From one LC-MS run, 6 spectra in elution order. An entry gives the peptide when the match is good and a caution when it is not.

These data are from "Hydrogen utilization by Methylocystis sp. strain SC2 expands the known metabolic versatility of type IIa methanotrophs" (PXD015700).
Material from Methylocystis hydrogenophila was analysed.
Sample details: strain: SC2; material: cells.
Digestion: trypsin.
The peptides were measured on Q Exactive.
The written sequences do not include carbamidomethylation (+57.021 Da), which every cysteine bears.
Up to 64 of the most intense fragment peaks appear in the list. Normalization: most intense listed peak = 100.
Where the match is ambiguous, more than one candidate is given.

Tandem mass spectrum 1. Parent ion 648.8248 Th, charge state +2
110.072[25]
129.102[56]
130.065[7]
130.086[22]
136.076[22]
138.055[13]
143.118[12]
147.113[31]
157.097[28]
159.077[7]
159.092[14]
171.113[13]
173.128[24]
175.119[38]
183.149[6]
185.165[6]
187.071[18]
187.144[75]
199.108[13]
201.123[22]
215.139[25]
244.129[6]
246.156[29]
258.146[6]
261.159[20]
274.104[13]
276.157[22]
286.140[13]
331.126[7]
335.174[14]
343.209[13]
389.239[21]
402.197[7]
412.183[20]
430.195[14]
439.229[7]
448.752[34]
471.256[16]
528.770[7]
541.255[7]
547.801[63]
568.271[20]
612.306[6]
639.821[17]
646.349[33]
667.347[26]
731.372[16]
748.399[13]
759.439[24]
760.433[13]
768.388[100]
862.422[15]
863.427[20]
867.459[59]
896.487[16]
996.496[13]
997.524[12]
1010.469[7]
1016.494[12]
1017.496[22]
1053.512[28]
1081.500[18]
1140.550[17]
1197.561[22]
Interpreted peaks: 129.102 = a2, 136.076 = Imm-Y, 157.097 = b2, 175.119 = y1, 244.129 = b3, 274.104 = int. SGE, 286.140 = int. GEV, 331.126 = int. GSGE, 402.197 = a5, 412.183 = b5-H2O, 430.195 = b5, 439.229 = y3, 568.271 = y4, 612.306 = b7-H2O, 639.821 = precursor-H2O^2+, 667.347 = y5, 768.388 = y6, 867.459 = y7, 996.496 = y8, 1053.512 = y9, 1140.550 = y10, 1197.561 = y11
Proposed sequence: VGSGEVTVETYR (high, 99%)
Bond coverage: 10 of 11
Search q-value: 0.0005
Measured neutral mass: 1295.635 Da

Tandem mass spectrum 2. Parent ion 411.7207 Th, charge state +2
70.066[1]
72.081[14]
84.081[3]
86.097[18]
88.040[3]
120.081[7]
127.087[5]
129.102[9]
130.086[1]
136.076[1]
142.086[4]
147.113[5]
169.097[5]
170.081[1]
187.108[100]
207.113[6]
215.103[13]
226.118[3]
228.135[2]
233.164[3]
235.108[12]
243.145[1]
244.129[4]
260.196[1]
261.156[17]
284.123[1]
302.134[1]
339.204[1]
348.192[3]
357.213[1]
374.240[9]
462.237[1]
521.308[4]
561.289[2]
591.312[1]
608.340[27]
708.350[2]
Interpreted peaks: 72.081 = Imm-V, 84.081 = Imm-K-NH3, 86.097 = Imm-L/I, 88.040 = a1, 120.081 = Imm-F, 129.102 = y1-H2O, 130.086 = y1-NH3, 147.113 = y1, 187.108 = a2, 207.113 = int. SF-CO, 215.103 = b2, 228.135 = int. LN, 235.108 = int. SF, 243.145 = y2-H2O, 244.129 = y2-NH3, 261.156 = y2, 284.123 = b3-H2O, 302.134 = b3, 348.192 = int. SFL, 357.213 = y3-NH3, 374.240 = y3, 462.237 = int. SFLN, 521.308 = y4, 591.312 = y5-NH3, 608.340 = y5
Proposed sequence: DVSFLNK (high, 99%)
Bond coverage: 5 of 6
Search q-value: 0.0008
Measured neutral mass: 821.427 Da

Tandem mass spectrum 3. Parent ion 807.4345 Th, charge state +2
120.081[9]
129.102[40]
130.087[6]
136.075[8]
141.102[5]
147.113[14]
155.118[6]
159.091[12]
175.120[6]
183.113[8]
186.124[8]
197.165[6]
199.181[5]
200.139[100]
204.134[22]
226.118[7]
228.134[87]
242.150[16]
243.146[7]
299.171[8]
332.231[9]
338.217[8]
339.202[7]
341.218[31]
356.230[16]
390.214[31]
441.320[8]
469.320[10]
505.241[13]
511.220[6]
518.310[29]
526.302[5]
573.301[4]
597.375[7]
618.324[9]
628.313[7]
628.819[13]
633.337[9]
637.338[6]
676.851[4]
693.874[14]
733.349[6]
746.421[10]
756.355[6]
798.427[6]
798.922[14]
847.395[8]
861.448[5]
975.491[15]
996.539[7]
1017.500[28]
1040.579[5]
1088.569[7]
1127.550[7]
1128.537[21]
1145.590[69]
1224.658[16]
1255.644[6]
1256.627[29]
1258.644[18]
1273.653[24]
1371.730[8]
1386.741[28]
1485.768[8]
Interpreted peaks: -
Proposed sequence: not identified
Measured neutral mass: 1612.854 Da
Part of the spectrum fits: NIIQGLNDIDWGKK (2+, m/z 807.43): 147.113 = y1, 228.134 = b2, 332.231 = y3, 341.218 = b3, 518.310 = y4, 526.302 = b5, 633.337 = y5, 746.421 = y6, 861.448 = y7, 975.491 = y8, 1088.569 = y9, 1145.590 = y10, 1273.653 = y11, 1386.741 = y12

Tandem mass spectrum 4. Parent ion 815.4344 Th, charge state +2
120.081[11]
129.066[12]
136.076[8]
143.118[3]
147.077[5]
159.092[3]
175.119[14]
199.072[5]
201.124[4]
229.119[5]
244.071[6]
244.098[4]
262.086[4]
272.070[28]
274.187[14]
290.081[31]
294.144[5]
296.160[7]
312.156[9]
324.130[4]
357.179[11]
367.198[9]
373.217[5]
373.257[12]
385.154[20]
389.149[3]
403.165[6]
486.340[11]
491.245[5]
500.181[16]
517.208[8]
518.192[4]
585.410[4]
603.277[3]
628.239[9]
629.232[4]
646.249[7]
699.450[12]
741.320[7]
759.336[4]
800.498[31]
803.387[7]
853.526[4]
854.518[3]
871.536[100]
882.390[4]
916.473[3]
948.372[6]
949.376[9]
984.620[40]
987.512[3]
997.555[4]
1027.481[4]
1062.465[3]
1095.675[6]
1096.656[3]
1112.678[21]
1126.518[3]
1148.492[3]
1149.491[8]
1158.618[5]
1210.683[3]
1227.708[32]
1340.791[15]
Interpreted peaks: 175.119 = y1, 201.124 = int. LD-CO, 229.119 = int. LD, 262.086 = a2, 272.070 = b2-H2O, 274.187 = y2, 290.081 = b2, 357.179 = int. LDQ, 373.257 = y3, 385.154 = b3-H2O, 389.149 = int. CLD, 403.165 = b3, 486.340 = y4, 500.181 = b4-H2O, 517.208 = int. CLDQ, 518.192 = b4, 585.410 = y5, 628.239 = b5-H2O, 646.249 = b5, 699.450 = y6, 741.320 = b6-H2O, 759.336 = b6, 800.498 = y7, 853.526 = y8-H2O, 871.536 = y8, 984.620 = y9, 1112.678 = y10, 1126.518 = b10-H2O, 1210.683 = y11-NH3, 1227.708 = y11, 1340.791 = y12
Proposed sequence: ECLDQIATNVLVVR (high, 99%)
Bond coverage: 12 of 13
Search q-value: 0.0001
Measured neutral mass: 1628.854 Da

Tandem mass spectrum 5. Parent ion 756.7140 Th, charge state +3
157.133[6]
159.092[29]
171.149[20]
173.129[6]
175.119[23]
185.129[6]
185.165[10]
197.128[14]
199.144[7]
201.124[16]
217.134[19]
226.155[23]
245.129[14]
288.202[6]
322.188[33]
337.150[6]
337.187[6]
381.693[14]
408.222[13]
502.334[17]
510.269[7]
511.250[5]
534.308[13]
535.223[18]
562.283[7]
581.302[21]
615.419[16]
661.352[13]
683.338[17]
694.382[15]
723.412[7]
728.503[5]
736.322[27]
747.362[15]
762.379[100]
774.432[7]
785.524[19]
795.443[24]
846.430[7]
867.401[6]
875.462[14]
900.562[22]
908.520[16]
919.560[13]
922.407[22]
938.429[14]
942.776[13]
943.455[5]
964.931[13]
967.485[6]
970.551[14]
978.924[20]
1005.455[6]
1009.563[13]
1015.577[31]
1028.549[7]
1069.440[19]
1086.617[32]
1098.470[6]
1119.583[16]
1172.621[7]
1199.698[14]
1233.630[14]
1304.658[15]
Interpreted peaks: 159.092 = Imm-W, 175.119 = y1, 288.202 = y2, 502.334 = y4, 535.223 = b9^2+, 615.419 = y5, 728.503 = y6, 736.322 = b7, 785.524 = y7, 922.407 = b8, 1015.577 = y9, 1069.440 = b9, 1086.617 = y10, 1199.698 = y11
Proposed sequence: HGLSPDEWM[+15.9949]IADDGLLTLIR (high, 99%)
Bond coverage: 11 of 19
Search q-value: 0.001
Measured neutral mass: 2267.120 Da

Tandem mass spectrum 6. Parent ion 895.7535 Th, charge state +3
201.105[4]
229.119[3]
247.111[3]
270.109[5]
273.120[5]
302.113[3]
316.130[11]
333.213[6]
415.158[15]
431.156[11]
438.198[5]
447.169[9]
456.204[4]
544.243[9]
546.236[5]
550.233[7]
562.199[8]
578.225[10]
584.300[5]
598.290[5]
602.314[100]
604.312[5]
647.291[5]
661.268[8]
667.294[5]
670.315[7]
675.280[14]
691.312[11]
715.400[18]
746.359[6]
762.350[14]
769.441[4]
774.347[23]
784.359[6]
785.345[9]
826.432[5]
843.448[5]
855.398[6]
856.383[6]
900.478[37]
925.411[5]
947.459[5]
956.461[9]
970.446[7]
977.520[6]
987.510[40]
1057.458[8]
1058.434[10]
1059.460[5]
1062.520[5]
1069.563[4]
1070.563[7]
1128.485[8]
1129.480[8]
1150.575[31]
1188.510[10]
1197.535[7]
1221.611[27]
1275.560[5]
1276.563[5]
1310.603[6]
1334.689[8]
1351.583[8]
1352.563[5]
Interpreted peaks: 229.119 = b2, 270.109 = int. PGD, 273.120 = int. SGQ, 302.113 = int. DW, 316.130 = int. WE, 333.213 = y3, 431.156 = int. DWE, 447.169 = int. WEM, 544.243 = b4, 546.236 = int. WEMV, 562.199 = int. DWEM, 578.225 = int. PMGEY, 584.300 = y6-H2O, 602.314 = y6, 647.291 = a5, 675.280 = b5, 691.312 = int. PMGEYL, 715.400 = y7, 746.359 = a6, 774.347 = b6, 826.432 = y8-NH3, 843.448 = y8, 900.478 = y9, 947.459 = y18-H2O^2+, 956.461 = y18^2+, 987.510 = y10, 1059.460 = b9, 1062.520 = y20-H2O^2+, 1150.575 = y11, 1188.510 = b10, 1221.611 = y12, 1334.689 = y13, 1351.583 = b11
Proposed sequence: LDWEMVPMGEYLAYSGQLPGDSVK (high, 99%)
Bond coverage: 15 of 23
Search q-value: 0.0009
Measured neutral mass: 2684.239 Da